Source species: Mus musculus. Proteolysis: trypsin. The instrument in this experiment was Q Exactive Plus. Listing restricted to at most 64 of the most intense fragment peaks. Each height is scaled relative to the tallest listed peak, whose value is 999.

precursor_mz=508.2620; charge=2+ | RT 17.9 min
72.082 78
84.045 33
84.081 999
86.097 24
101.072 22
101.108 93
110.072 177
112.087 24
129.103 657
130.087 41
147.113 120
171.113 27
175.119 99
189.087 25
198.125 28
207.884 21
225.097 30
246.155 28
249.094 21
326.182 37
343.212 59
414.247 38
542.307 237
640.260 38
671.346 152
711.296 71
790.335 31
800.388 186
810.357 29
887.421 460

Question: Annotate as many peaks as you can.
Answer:
mz,ion
84.045,imm. E-H2O
84.081,imm. K-NH3
101.108,a1
112.087,imm. R-NH3
175.119,y1
198.125,b2-H2O
246.155,y2
326.182,y3-NH3
343.212,y3
414.247,y4
542.307,y6
671.346,y7
800.388,y8
887.421,y9

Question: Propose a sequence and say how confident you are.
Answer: KSEEGAAPAR (0.99)

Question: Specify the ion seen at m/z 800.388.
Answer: Ion y8 is the peak at m/z 800.388: the last 8 residues (EEGAAPAR), charge 1+.